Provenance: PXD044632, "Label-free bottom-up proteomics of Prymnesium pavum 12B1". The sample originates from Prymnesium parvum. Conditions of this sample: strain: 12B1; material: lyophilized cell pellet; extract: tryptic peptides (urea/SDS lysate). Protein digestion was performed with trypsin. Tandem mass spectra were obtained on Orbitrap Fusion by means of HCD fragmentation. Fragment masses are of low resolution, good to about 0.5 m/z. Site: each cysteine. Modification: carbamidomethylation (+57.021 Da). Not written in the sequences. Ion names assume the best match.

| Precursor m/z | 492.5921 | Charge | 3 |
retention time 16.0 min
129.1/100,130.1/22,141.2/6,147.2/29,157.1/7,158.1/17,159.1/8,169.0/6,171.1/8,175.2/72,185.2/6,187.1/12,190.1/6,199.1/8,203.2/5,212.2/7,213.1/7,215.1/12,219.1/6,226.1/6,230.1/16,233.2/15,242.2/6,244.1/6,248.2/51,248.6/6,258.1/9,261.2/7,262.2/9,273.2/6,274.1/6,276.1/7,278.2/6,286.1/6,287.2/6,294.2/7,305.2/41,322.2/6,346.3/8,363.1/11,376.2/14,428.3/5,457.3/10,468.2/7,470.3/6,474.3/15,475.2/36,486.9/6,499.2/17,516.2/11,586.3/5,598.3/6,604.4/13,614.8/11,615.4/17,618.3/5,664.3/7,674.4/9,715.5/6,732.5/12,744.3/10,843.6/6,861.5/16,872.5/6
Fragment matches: 147.2 is y1 +K, 248.2 is y2 +T, 363.1 is y3 +D, 604.4 is y5 +IK, 732.5 is y6 +Q, 861.5 is y7 +E, 674.4 is y12^2+, 230.1 is b2 +KT, 287.2 is b3 +G, 516.2 is b5 +DN, 615.4 is b6 +V, 744.3 is b7 +E, 872.5 is b8 +Q, 129.1 is y1-H2O, 474.3 is y4-NH3, 212.2 is b2-H2O, 499.2 is b5-NH3, 598.3 is b6-NH3, 614.8 is b11^2+ or y11-H2O^2+
Candidate peptides:
* KTGDNVEQIKDTK - very strong, 99%
Modified residues: none; Formula: C61H106N18O24; Mass error: -5.6 ppm; Matched intensity: 43%; Backbone bonds with an ion: 10 of 12; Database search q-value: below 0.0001; Protein: Prolycopene isomerase (crtISO, A0A2D2AH26); Protein positions: 47-59; Organism: Prymnesium parvum; Observed mass: 1474.754 Da